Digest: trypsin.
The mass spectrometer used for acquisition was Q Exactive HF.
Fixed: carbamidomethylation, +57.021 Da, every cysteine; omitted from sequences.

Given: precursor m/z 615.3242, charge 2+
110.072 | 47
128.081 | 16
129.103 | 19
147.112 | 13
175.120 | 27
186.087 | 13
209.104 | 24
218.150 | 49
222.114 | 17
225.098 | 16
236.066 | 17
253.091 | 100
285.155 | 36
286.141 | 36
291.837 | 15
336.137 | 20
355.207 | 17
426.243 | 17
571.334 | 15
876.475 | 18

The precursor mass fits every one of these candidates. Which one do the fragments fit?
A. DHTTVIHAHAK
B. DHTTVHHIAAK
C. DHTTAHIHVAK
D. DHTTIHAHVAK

Answer: A
b and y ions matched: 5 for A, 3 for B, 3 for C and 3 for D.

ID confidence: confident
Marked peaks:
110.07	imm(H)
147.11	y1
209.10	int HA
218.15	y2
225.10	a2
253.09	b2
355.21	y3
426.24	y4